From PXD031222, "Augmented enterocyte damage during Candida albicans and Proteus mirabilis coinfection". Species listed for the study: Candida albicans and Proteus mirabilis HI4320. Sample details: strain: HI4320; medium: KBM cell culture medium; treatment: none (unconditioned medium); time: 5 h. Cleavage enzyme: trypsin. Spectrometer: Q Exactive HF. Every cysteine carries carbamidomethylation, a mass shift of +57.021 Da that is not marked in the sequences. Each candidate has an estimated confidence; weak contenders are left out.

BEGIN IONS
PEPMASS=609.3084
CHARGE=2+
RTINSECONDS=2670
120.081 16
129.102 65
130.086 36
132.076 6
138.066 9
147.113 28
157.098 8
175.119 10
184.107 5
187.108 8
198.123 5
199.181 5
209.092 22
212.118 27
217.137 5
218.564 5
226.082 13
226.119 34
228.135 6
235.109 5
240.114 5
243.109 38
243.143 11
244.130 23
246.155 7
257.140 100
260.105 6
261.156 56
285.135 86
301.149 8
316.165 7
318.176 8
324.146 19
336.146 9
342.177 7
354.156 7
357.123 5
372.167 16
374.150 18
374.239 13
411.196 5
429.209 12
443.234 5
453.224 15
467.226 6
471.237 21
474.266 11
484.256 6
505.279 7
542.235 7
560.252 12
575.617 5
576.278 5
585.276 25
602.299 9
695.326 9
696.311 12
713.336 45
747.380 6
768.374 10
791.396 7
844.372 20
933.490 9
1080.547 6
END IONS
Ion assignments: y1 147.113; y2 261.156; y3 374.239; y4 505.279; y6 747.380; y8 933.490; y9 1080.547; b2 285.135; b3 372.167; b4 471.237; b5 585.276; b6 713.336; b7 844.372; y1-H2O 129.102; y1-NH3 130.086; y2-H2O 243.143; y2-NH3 244.130; b3-H2O 354.156; b4-H2O 453.224; b6-H2O 695.326; b6-NH3 696.311; a2 257.140; internal SV 187.108; internal IN 228.135; internal FS 235.109; internal NQ 243.109; internal QM 260.105; internal SVN 301.149; internal VNQ 342.177; internal NQM 374.150; internal SVNQ 429.209; F immonium 120.081
Putative IDs:
1. HFSVNQMINK | almost certain, 99%
Modifications: none | Chemical formula: C53H84N16O15S | Monoisotopic mass: 1216.6023 Da | Error: -0.0 ppm | Matched intensity: 71% | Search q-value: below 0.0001 | Protein match: Tyrosine--tRNA ligase (tyrS, B4EWL6) | Species: Proteus mirabilis | Stretches of unproven order: none